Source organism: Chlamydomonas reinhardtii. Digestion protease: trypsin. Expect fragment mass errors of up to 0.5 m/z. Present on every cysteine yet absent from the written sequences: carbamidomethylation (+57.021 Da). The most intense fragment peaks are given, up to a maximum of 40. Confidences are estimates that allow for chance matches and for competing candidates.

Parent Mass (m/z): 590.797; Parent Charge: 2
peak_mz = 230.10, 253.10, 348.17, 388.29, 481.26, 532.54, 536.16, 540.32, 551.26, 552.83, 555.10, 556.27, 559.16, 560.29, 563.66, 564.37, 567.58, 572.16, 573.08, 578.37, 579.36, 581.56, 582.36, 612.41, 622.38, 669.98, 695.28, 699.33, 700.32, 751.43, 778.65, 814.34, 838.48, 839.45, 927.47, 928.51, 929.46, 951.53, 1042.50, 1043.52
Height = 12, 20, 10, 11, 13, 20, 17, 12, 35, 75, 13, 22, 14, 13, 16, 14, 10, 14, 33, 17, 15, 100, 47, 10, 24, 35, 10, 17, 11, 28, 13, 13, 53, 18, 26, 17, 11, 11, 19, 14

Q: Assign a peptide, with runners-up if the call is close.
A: TGALSEAYNVR - 99%

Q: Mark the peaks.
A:
ion	m/z
y3	388.29
y4	551.26
y5	622.38
y6	751.43
y7	838.48
y8	951.53
y10(2+)	540.32
b3	230.10
b7-18	612.41
precursor-18(2+)	581.56
y7 isotope	839.45

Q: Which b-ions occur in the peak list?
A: b3.

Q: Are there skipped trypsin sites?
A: Missed cleavages: none.

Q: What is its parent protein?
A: DNA damage-binding protein 1 (CHLRE_10g432000v5, A0A2K3D9X5), residues 160 to 170.

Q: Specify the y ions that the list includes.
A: y3, y4, y5, y6, y7, y8 and y10.